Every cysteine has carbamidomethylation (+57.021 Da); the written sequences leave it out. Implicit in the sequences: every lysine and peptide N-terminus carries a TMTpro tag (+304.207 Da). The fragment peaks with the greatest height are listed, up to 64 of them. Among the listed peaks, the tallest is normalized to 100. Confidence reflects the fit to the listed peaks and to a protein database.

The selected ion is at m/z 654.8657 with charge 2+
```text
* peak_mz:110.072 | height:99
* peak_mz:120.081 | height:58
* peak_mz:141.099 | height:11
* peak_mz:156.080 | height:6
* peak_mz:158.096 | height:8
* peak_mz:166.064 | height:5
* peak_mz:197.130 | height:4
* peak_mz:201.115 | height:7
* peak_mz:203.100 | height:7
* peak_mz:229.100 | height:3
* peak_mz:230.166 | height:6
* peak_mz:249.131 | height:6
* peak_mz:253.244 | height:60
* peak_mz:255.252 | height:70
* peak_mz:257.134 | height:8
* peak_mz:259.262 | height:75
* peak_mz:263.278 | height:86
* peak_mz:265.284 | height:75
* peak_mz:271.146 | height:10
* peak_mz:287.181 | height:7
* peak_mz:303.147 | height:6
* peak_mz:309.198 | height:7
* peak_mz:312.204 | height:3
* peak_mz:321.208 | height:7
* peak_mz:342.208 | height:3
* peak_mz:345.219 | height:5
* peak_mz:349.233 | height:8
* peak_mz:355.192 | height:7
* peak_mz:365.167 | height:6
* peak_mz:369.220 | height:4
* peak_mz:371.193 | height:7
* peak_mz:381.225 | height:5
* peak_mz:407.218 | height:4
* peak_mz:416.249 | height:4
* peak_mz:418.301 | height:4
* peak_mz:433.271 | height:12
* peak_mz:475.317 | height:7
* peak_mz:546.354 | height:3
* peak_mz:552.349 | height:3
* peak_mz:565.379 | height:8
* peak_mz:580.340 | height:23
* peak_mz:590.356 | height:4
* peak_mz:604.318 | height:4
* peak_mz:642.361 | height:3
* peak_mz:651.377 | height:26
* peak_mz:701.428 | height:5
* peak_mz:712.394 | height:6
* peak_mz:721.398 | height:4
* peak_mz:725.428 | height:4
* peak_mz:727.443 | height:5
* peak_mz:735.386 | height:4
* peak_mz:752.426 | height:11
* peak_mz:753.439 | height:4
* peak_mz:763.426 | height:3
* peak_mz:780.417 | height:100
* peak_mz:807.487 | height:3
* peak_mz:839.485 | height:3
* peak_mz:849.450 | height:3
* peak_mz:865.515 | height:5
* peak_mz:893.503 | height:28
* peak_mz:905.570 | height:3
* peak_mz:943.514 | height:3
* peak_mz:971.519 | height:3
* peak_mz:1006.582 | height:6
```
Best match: QFAEILHF (95%)
Precursor error: -2.3 ppm
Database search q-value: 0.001
Protein: CYFIP-related Rac1 interactor B isoform X1 (LOC103162975, A0A9J7K1S0)
Organism: Cricetulus griseus
Measured neutral mass: 1307.717 Da
Termini: one end was not made by the enzyme
Peaks accounted for:
303.147,y2
433.271,b1
580.340,b2
651.377,b3
780.417,b4
893.503,b5
1006.582,b6
552.349,a2
752.426,a4
110.072,imm H
120.081,imm F

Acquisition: The sample originates from Cricetulus griseus. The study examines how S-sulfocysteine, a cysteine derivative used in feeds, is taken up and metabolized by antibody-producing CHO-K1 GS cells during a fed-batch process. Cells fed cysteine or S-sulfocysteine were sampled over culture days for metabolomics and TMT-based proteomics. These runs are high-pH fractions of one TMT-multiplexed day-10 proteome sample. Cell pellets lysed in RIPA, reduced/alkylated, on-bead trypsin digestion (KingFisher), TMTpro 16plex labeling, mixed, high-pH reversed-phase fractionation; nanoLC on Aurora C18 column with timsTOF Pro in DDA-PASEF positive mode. The sample: run type: fraction series; strain: CHO-K1 GS; material: cells; extract: tryptic peptides, high pH reversed-phase fraction; fraction: fraction 3. The protease here was trypsin. Recorded on timsTOF Pro.